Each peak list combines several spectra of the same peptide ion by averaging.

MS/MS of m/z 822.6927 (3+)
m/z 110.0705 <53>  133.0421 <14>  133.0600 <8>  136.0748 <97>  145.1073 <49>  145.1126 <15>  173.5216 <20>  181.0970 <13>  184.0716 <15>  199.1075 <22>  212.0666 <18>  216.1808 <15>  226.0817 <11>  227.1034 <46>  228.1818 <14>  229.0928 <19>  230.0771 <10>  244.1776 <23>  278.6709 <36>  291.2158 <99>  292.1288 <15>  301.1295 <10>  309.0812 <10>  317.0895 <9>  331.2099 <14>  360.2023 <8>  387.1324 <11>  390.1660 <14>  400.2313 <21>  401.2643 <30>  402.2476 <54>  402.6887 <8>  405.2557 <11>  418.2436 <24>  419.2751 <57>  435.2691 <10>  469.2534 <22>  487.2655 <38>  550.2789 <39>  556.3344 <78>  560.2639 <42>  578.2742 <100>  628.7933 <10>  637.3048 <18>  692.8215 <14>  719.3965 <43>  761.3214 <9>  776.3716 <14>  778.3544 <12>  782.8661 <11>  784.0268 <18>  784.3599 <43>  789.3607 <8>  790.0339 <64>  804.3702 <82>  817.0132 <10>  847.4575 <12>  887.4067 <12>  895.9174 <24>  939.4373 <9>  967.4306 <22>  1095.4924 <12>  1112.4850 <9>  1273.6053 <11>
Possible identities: {"(+144.10)-VSSC(+57.02)PEYQNS(+79.97)NEQYHQK(+144.10)": "99%"}
PTMs: an iTRAQ 4-plex tag on the N-terminus, carbamidomethylation on C4, phosphorylation on S10 and an iTRAQ 4-plex tag on K17
Explained intensity: 77%
Bonds covered: 12 of 16
Order not shown by the fragments: P5-E6, N9-E12
What each peak is:
m/z 110.0705 <53> [imm(H)]  133.0421 <14> [imm(C(cam))]  133.0600 <8> [n/a]  136.0748 <97> [imm(Y)]  145.1073 <49> [whole tag]  145.1126 <15> [n/a]  173.5216 <20> [n/a]  181.0970 <13> [n/a]  184.0716 <15> [n/a]  199.1075 <22> [int(PE-CO)]  212.0666 <18> [n/a]  216.1808 <15> [a1]  226.0817 <11> [n/a]  227.1034 <46> [int(PE)]  228.1818 <14> [n/a]  229.0928 <19> [n/a]  230.0771 <10> [n/a]  244.1776 <23> [b1]  278.6709 <36> [y3^2+]  291.2158 <99> [y1]  292.1288 <15> [int(YQ)]  301.1295 <10> [int(YH)]  309.0812 <10> [n/a]  317.0895 <9> [n/a]  331.2099 <14> [b2]  360.2023 <8> [y4^2+]  387.1324 <11> [int(C(+57.02)PE)]  390.1660 <14> [int(PEY)]  400.2313 <21> [b3-H2O]  401.2643 <30> [y2-H2O]  402.2476 <54> [y2-NH3]  402.6887 <8> [n/a]  405.2557 <11> [n/a]  418.2436 <24> [b3]  419.2751 <57> [y2]  435.2691 <10> [n/a]  469.2534 <22> [n/a]  487.2655 <38> [n/a]  550.2789 <39> [a4]  556.3344 <78> [y3]  560.2639 <42> [b4-H2O]  578.2742 <100> [b4]  628.7933 <10> [n/a]  637.3048 <18> [y9-H3PO4^2+]  692.8215 <14> [n/a]  719.3965 <43> [y4]  761.3214 <9> [n/a]  776.3716 <14> [a6]  778.3544 <12> [n/a]  782.8661 <11> [y11-H3PO4^2+]  784.0268 <18> [n/a]  784.3599 <43> [n/a]  789.3607 <8> [n/a]  790.0339 <64> [p-H3PO4^3+]  804.3702 <82> [b6]  817.0132 <10> [p-NH3^3+]  847.4575 <12> [y5]  887.4067 <12> [n/a]  895.9174 <24> [y13-H3PO4^2+]  939.4373 <9> [a7]  967.4306 <22> [b7]  1095.4924 <12> [b8]  1112.4850 <9> [n/a]  1273.6053 <11> [y9-H3PO4]

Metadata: The sample derives from Plasmodium falciparum. Frag. method: HCD.